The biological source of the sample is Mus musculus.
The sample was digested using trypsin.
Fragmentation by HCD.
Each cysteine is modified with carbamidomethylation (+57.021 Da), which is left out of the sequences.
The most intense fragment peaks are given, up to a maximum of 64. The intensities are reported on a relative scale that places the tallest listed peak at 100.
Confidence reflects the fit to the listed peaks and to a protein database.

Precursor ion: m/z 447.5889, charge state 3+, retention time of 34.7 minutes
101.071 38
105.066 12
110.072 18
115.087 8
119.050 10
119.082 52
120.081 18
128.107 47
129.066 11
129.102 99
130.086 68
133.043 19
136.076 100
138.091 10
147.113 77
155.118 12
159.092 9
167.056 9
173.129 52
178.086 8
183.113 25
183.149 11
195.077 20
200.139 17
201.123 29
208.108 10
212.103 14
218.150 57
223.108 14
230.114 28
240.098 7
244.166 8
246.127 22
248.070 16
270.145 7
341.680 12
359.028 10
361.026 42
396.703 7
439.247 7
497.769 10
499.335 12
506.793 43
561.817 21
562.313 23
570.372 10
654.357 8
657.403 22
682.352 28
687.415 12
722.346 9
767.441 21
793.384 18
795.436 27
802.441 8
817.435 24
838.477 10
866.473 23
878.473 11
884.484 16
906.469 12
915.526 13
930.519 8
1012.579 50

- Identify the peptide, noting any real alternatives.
  VTQPLDREAIAK
Confidence in the match: 0.99
Close rivals: none

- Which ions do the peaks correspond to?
  129.102,y(1)-H2O
147.113,y(1)
130.086,y(1)-NH3
218.150,y(2)
173.129,a(2)
1012.579,y(9)
506.793,y(9)²⁺
101.071,Imm-Q
201.123,b(2)
682.352,internal-PLDREA
183.113,b(2)-H2O
562.313,b(10)²⁺
561.817,y(10)-H2O²⁺
200.139,y(2)-H2O
915.526,y(8)
687.415,y(6)
802.441,y(7)

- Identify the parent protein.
  Cadherin-1 (Cdh1, P09803), residues 218 to 229.

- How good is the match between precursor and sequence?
  -0.8 ppm, based on a calculated m/z of 447.5893.

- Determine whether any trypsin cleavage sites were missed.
  After R7; 1 in total.

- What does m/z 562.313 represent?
  mz=562.313; ion=b(10)²⁺; description=the first 10 residues (VTQPLDREAI), charge 2+